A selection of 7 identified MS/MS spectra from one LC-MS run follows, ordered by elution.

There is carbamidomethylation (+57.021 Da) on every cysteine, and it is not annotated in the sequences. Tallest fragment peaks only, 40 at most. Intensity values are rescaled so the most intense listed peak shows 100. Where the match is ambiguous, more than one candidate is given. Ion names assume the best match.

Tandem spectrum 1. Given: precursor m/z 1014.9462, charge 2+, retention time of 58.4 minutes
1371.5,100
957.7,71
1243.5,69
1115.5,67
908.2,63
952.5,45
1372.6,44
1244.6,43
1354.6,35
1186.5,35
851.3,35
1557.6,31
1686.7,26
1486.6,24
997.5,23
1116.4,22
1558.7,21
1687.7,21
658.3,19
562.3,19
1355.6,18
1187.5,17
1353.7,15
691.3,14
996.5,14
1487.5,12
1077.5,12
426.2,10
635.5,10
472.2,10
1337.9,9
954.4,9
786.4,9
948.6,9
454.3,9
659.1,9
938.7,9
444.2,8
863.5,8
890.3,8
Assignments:
y5: 562.3
y6 +E: 691.3
y7 +C: 851.3
y8 +T: 952.5
y9 +Y: 1115.5
y10 +A: 1186.5
y11 +G: 1243.5
y12 +Q: 1371.5
y13 +D: 1486.6
y14 +A: 1557.6
y15 +E: 1686.7
y16²⁺ +K: 908.2
y17²⁺ +V: 957.7
b4: 472.2
b6 +AD: 658.3
b7 +Q: 786.4
b10 +GAY: 1077.5
y17-H2O²⁺: 948.6
b4-H2O: 454.3
a4: 444.2
b6 iso1: 659.1
y9 iso1: 1116.4
y10 iso1: 1187.5
y11 iso1: 1244.6
y12 iso1: 1372.6
y13 iso1: 1487.5
y14 iso1: 1558.7
y15 iso1: 1687.7
Leading candidate: DVKEADQGAYTCEAMNAR (0.99)
Modified residues: only the fixed ones
Error: +5.0 ppm

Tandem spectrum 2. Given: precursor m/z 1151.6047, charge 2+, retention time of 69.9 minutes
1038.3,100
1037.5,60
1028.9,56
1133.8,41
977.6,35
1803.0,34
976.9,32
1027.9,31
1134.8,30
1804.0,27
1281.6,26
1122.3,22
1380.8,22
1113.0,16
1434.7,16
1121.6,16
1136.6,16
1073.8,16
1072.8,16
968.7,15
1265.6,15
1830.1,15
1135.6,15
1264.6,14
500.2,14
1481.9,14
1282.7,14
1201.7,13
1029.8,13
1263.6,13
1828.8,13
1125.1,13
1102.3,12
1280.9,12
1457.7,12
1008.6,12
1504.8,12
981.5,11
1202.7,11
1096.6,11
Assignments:
y11: 1201.7
y17: 1803.0
y19²⁺ +RD: 1037.5
b4: 500.2
b13: 1434.7
b19²⁺ or y19-H2O²⁺: 1028.9
y11 iso1: 1202.7
y17 iso1: 1804.0
Leading candidate: LDRDSLVQSSPHVALSHVDAR (0.90)
Modified residues: none
Error: +5.3 ppm

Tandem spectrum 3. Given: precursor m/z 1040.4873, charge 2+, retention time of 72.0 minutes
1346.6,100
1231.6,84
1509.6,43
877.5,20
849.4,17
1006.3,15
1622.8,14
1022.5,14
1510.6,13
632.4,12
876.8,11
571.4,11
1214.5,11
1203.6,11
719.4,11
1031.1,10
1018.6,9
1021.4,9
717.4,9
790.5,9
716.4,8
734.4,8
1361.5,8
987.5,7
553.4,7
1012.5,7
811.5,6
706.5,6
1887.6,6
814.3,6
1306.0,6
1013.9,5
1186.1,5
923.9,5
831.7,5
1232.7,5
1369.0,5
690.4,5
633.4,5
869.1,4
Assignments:
y5: 632.4
y6 +S: 719.4
y7 +A: 790.5
y8 +S: 877.5
y9 +E: 1006.3
y11 +PQ: 1231.6
y12 +D: 1346.6
y13 +Y: 1509.6
y14 +L: 1622.8
b5: 571.4
b6 +Y: 734.4
b7 +D: 849.4
b10 +PQE: 1203.6
b12 +SA: 1361.5
y11-NH3: 1214.5
b5-H2O: 553.4
b6-H2O: 716.4
b6-NH3: 717.4
a6: 706.5
y5 iso1: 633.4
y11 iso1: 1232.7
y13 iso1: 1510.6
Leading candidate: ETNLLYDPQESASSNQQR (0.99)
Modified residues: none
Error: +4.6 ppm

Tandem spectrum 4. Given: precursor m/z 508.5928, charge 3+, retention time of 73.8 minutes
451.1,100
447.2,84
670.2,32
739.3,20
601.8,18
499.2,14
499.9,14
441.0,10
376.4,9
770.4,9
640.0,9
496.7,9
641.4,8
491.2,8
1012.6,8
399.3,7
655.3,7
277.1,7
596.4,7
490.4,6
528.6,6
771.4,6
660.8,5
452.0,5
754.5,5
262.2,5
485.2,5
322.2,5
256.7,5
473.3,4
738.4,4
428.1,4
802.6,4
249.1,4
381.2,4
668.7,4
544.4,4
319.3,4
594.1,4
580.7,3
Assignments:
y2 +SR: 262.2
y3 +H: 399.3
y4²⁺ +I: 256.7
y5 +E: 641.4
y6 +E: 770.4
y9²⁺ +DAV: 528.6
y10²⁺ +F: 601.8
y11²⁺ +H: 670.2
y11³⁺: 447.2
b3 +ALH: 322.2
b6 +FDA: 655.3
b7 +V: 754.5
b9 +EE: 1012.6
y3-H2O: 381.2
b6-H2O²⁺: 319.3
Leading candidate: ALHFDAVEEIHSR (0.99)
Modified residues: none
Error: +2.4 ppm

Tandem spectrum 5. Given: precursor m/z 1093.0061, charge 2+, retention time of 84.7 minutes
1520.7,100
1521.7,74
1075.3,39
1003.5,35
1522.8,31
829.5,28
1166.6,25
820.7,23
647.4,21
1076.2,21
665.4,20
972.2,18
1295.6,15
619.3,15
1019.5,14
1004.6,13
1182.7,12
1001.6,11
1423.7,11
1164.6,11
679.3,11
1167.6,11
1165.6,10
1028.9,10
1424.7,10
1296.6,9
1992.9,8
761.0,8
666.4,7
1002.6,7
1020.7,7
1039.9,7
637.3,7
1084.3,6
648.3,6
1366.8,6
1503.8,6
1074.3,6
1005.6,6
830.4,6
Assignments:
y6: 679.3
y9 +PNI: 1003.5
y10 +Y: 1166.6
y11 +E: 1295.6
y12 +A: 1366.8
y13 +G: 1423.7
y14 +P: 1520.7
y14²⁺: 761.0
y15²⁺ +H: 829.5
y18²⁺ +GLD: 972.2
y19²⁺ +L: 1028.9
b6: 665.4
b10: 1019.5
b11 +Y: 1182.7
y14-NH3: 1503.8
b6-H2O: 647.4
b10-H2O: 1001.6
b11-H2O: 1164.6
b19-H2O: 1992.9
a6: 637.3
precursor-H2O²⁺: 1084.3
b6 iso1: 666.4
b10-H2O iso1: 1002.6
y9 iso1: 1004.6
b10 iso1: 1020.7
y10 iso1: 1167.6
y11 iso1: 1296.6
y13 iso1: 1424.7
y14 iso1: 1521.7
Leading candidate: ELGLDHPGAEYPNICAGTDR (0.99)
Modified residues: only the fixed ones
Error: +3.2 ppm

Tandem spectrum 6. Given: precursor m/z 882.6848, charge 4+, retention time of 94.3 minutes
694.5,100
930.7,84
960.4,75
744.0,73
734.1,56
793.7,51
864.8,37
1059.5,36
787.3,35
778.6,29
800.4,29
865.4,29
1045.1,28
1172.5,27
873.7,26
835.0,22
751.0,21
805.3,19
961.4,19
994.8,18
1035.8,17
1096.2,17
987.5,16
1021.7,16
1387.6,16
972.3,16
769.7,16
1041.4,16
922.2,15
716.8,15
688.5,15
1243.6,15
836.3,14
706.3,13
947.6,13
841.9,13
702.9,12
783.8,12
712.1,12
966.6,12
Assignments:
y12: 1387.6
y12²⁺: 694.5
y13²⁺ +V: 744.0
y14²⁺ +V: 793.7
y15²⁺ +C: 873.7
y16²⁺ +N: 930.7
b10: 1041.4
b15²⁺: 778.6
b16²⁺ +L: 835.0
b18²⁺ +NC: 972.3
b19²⁺ +V: 1021.7
Leading candidate: IETSSSHVAEGQTLDLNCVVPGQAHAQVTWHR (0.90)
Modified residues: only the fixed ones
Error: +2.5 ppm

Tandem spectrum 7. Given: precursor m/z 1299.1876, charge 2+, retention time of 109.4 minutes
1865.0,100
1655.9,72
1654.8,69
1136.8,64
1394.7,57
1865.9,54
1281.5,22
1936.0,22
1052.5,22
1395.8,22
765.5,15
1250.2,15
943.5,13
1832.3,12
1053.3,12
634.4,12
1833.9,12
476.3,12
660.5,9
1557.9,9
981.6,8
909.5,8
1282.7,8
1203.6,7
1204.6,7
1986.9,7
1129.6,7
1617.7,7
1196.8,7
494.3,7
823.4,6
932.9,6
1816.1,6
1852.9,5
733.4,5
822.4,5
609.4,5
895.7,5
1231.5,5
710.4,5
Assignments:
y7: 765.5
y8 +G: 822.4
y9 +S: 909.5
y12 +SEA: 1196.8
y14 +PT: 1394.7
y15 +Y: 1557.9
y16 +P: 1654.8
y18 +PL: 1865.0
y18²⁺: 932.9
y19 +A: 1936.0
y21²⁺ +PA: 1052.5
y23²⁺ +PA: 1136.8
b5: 494.3
b8 +PAA: 733.4
b10 +PL: 943.5
b12 +PY: 1203.6
b16: 1617.7
b5-H2O: 476.3
a7: 634.4
y14 iso1: 1395.8
y16 iso1: 1655.9
y18 iso1: 1865.9
Leading candidate: VPEPAPAAPLPYPTSEASGPPSVLPR (0.90)
Modified residues: none
Error: +2.7 ppm
Species: Canis lupus

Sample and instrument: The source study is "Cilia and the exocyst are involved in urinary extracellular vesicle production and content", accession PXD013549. Source species: Canis lupus familiaris. Conditions of this sample: strain: MDCK; material: extracellular vesicles from conditioned medium; medium: MEM with 5% exosome-depleted FBS; extract: ultracentrifugation pellet, tryptic digest. Protease used: trypsin. Measurements were performed with LTQ Orbitrap Elite as the instrument. MS2 resolution: low (0.5 m/z tolerance).